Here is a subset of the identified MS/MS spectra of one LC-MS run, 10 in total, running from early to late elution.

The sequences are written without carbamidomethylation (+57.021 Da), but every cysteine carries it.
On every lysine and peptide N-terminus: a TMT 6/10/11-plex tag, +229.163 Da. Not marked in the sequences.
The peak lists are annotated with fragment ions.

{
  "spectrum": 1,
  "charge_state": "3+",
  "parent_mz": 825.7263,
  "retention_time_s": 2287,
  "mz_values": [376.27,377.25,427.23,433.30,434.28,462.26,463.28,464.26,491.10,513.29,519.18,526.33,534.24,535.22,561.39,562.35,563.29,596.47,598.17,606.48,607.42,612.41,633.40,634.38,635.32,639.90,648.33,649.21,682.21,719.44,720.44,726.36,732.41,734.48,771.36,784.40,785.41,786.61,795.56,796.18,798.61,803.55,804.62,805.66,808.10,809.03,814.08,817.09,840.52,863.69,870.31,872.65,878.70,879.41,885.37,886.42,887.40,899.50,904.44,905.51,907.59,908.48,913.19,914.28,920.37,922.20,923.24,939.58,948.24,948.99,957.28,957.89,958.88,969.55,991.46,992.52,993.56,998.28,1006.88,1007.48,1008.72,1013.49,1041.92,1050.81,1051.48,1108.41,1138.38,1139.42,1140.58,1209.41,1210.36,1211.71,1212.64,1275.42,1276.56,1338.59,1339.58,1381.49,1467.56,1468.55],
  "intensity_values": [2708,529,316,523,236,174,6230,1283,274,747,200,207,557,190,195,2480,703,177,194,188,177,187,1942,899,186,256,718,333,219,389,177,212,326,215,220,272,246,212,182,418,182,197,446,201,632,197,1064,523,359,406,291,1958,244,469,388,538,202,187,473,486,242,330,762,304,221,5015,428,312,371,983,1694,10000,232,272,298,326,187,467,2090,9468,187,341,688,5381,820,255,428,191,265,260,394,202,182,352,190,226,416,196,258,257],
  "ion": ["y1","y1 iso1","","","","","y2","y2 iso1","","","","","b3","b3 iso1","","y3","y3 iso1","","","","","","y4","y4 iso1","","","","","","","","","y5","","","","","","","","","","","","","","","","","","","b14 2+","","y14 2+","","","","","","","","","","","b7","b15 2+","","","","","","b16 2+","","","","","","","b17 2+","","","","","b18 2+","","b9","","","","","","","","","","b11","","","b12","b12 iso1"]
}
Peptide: CGSPSDSSTTEEM[+15.9949]EVAVSK (near certain)
Theoretical neutral mass: 2474.1558 Da

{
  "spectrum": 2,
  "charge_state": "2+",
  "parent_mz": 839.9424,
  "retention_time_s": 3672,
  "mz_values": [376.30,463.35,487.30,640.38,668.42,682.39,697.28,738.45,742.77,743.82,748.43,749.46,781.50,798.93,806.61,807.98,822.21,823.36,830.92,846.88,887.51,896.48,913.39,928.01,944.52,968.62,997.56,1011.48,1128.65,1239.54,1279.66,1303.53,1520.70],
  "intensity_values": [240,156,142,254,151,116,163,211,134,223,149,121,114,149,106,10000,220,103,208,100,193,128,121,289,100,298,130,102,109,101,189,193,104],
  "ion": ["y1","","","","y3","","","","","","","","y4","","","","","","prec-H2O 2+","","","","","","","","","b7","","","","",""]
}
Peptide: AGETM[+15.9949]YLYEK (very likely)
Theoretical neutral mass: 1677.8690 Da

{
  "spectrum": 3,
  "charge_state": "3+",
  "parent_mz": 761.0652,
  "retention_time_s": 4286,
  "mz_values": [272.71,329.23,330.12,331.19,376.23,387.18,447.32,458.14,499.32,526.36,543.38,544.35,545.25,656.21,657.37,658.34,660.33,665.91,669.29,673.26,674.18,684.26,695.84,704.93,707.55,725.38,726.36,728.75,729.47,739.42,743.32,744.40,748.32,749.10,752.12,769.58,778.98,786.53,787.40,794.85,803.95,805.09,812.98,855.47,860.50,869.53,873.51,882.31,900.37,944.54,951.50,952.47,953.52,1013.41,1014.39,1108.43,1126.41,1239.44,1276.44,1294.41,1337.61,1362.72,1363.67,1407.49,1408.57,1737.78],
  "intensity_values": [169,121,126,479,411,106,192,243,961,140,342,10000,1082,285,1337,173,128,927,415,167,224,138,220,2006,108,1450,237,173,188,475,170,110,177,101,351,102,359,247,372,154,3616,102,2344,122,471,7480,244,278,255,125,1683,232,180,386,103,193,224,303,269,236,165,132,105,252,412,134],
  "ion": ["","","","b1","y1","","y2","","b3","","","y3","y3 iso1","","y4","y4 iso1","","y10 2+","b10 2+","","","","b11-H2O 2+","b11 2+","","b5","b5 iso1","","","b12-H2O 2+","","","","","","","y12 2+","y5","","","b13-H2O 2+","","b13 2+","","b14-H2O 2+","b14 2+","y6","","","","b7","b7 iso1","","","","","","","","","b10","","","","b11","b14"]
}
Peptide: TPAPEPEPCEASELPAK (near certain)
Theoretical neutral mass: 2280.1713 Da

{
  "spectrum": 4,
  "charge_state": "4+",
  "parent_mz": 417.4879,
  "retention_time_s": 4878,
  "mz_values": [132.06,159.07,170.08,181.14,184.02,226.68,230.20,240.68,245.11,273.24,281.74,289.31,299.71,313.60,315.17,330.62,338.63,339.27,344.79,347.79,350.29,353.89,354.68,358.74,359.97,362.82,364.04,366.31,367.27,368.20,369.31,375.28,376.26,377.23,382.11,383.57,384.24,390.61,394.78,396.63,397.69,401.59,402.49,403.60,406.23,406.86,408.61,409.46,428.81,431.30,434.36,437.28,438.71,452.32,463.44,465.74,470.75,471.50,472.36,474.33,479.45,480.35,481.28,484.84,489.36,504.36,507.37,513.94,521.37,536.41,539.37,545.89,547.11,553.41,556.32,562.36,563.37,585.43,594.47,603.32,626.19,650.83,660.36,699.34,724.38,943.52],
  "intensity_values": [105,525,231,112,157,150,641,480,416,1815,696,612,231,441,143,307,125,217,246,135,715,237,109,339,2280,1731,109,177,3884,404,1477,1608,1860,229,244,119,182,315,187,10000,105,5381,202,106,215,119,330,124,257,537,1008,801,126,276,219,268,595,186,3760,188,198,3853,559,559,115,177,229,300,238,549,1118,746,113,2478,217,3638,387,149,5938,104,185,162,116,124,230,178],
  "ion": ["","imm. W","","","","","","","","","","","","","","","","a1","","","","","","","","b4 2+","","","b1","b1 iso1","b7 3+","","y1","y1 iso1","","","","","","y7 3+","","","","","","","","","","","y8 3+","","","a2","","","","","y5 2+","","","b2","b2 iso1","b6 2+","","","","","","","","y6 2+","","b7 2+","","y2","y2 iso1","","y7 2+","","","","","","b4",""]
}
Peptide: HLPM[+15.9949]PFHWK (near certain)
Theoretical neutral mass: 1665.9219 Da

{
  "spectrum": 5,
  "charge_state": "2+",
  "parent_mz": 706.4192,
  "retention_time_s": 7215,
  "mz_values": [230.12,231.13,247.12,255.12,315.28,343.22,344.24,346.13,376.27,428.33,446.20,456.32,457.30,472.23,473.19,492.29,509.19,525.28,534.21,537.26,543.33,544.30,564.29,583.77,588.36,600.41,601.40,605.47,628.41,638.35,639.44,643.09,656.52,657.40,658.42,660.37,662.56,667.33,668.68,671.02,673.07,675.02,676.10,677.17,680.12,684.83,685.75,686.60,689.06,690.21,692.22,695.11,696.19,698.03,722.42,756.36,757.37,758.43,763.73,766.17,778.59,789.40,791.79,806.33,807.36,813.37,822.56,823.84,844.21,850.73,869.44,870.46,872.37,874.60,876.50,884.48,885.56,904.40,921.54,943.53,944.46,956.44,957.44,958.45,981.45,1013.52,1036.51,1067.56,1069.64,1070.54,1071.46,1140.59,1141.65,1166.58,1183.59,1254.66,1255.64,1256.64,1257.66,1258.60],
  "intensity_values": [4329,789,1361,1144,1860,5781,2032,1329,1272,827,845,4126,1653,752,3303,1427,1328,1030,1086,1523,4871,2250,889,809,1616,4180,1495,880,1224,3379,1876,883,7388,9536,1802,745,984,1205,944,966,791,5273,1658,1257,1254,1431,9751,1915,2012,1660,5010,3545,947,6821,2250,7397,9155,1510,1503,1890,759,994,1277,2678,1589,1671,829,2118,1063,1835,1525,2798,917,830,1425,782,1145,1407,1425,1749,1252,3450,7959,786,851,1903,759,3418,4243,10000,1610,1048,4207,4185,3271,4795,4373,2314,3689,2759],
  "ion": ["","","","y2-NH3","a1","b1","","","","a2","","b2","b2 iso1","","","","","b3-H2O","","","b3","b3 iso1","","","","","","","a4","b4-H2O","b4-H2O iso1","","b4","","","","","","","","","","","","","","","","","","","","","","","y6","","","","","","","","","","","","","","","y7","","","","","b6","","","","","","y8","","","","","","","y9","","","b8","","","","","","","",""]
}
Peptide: LLSLPMQQPR (near certain)
Theoretical neutral mass: 1410.8220 Da

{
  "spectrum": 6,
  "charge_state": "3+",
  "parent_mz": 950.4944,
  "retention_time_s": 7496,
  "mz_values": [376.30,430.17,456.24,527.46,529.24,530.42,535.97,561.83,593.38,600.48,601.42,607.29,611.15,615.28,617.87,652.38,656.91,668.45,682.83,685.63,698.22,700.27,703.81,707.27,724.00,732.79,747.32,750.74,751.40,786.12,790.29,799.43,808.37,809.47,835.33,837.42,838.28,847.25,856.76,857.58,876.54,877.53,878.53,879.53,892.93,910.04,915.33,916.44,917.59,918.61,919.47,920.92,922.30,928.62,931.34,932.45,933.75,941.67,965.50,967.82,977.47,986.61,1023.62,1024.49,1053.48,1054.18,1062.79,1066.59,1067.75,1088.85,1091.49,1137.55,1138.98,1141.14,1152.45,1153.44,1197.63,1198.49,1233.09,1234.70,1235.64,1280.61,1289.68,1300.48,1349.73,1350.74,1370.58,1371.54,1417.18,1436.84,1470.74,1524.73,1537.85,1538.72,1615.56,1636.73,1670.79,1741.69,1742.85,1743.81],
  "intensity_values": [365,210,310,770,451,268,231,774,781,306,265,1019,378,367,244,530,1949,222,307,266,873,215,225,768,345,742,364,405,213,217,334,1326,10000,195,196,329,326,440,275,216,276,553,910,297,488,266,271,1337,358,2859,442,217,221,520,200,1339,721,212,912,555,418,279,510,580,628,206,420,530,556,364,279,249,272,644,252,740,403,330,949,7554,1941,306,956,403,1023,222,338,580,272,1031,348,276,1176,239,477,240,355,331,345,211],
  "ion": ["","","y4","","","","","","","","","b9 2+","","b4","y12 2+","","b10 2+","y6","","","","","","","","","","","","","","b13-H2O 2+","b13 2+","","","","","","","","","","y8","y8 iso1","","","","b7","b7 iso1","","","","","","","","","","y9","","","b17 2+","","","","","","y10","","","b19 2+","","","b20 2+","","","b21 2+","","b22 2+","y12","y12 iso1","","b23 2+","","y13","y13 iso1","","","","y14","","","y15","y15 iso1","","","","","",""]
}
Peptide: TQGVEGDHCVTSDPATSPLVLAIPR (near certain)
Theoretical neutral mass: 2848.4592 Da

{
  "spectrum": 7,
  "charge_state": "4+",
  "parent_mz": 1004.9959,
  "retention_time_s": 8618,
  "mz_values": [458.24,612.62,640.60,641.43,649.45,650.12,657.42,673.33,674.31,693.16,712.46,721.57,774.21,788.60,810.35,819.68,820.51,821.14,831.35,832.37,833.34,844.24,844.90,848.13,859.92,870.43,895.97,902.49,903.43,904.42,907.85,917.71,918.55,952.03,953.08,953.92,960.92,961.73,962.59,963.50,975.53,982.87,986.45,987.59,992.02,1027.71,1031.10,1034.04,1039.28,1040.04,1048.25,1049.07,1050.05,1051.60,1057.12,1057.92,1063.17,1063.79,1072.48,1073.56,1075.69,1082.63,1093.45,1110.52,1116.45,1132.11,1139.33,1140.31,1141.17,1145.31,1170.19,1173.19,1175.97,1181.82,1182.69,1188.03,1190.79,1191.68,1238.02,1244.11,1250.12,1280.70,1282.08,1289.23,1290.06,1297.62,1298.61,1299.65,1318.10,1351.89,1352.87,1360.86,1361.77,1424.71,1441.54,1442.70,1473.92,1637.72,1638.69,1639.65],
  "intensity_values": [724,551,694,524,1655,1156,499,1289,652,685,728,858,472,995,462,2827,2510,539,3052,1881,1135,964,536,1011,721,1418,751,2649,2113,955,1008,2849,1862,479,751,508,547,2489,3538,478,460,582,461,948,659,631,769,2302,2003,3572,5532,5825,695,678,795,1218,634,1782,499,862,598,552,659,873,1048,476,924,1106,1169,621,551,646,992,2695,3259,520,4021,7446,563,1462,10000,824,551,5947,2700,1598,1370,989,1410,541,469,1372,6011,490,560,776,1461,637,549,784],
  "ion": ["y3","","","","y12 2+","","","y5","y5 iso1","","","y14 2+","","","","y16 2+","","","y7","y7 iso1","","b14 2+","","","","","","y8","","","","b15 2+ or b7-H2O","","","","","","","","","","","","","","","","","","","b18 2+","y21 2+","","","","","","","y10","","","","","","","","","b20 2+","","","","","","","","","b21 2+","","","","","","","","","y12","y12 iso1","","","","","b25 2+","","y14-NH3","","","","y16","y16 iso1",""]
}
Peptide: ALASIYSPDHSSNNFSSSPSTPVGSPQGLAGTSQWPR (very likely)
Theoretical neutral mass: 4015.9503 Da

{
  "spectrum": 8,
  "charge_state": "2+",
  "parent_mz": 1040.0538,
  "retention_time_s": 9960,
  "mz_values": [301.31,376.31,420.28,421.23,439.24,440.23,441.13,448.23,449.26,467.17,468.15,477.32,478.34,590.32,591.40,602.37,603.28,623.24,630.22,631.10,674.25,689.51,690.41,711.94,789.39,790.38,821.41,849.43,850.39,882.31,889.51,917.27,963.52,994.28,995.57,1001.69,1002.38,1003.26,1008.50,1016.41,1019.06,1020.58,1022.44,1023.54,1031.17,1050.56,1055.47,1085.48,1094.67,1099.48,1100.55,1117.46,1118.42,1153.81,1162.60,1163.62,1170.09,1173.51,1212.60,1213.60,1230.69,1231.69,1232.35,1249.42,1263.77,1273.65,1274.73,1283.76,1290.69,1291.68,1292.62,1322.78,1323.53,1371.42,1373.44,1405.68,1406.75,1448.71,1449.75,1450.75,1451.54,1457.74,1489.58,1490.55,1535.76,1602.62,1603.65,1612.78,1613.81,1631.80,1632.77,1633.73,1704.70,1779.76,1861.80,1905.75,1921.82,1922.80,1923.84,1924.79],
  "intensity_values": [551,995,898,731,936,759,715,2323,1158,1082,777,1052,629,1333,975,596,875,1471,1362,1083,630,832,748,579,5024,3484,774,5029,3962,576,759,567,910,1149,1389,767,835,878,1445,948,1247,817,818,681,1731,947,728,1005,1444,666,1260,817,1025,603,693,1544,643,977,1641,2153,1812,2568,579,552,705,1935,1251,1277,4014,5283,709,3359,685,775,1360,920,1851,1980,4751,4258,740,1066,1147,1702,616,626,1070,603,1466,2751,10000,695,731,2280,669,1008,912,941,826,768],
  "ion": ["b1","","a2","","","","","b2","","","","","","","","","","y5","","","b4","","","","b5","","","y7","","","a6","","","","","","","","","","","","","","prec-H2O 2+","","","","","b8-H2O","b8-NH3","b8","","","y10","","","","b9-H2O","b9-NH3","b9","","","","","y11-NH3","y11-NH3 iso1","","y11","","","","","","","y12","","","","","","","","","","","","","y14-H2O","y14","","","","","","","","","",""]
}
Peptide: AFPEDQLSIPEYVSVR (near certain)
Theoretical neutral mass: 2078.0887 Da

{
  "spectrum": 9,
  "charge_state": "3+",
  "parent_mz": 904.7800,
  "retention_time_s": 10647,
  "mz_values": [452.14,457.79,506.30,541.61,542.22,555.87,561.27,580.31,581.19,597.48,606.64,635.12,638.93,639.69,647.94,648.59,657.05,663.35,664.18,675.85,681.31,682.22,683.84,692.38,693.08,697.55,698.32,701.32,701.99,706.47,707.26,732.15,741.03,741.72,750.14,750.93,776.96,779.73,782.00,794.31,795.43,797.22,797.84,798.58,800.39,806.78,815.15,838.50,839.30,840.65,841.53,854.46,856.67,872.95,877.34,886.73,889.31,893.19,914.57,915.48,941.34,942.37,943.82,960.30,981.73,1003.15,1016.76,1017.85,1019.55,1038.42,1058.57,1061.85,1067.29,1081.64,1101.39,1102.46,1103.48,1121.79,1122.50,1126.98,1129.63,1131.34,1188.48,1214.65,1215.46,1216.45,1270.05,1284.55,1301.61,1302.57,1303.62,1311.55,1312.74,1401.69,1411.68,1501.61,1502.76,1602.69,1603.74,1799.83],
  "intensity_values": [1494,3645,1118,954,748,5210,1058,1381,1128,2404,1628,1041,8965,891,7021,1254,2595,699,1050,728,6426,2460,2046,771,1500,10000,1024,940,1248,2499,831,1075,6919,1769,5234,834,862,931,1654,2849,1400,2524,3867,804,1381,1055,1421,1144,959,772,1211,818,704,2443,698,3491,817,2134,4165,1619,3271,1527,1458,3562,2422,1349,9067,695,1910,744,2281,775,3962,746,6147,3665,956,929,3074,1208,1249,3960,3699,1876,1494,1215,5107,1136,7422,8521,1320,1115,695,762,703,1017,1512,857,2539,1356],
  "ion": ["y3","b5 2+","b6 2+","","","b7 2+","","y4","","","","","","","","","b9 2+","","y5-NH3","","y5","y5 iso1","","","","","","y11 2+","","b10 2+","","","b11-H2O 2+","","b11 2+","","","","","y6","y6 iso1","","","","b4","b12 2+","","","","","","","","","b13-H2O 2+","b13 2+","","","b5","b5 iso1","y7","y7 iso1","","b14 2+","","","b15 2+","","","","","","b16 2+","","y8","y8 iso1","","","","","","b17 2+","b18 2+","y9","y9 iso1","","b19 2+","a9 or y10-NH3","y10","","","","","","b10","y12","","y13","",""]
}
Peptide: SWCHNPVTTVSLCFLTQNYR (near certain)
Theoretical neutral mass: 2711.3151 Da

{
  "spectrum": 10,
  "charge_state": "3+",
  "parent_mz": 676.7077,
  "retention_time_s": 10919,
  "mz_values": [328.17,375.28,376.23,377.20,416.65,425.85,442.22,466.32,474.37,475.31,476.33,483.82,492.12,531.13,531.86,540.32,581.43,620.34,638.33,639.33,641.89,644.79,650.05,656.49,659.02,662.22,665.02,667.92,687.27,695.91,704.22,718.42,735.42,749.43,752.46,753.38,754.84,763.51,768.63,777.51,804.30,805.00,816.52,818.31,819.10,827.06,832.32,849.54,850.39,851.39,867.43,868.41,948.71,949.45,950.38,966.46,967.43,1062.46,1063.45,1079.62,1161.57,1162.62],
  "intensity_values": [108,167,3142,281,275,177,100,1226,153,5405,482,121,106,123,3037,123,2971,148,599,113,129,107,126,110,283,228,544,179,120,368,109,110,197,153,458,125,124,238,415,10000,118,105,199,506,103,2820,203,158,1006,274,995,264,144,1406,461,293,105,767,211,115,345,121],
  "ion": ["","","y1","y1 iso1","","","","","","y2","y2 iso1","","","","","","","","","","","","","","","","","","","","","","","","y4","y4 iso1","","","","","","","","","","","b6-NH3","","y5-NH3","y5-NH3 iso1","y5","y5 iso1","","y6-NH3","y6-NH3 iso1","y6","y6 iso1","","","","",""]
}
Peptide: ENGAFTVLVDNYVK at M+1 (very likely)
Theoretical neutral mass: 2026.1141 Da

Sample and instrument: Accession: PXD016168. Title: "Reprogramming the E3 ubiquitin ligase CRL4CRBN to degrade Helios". The origin of the sample is Homo sapiens. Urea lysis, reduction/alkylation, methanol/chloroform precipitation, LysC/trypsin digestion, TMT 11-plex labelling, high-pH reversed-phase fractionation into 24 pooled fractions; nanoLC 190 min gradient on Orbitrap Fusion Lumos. Proteins were cut into peptides with trypsin. Instrument = Orbitrap Fusion Lumos; fragmentation = CID. Fragment tolerance: 0.5 m/z.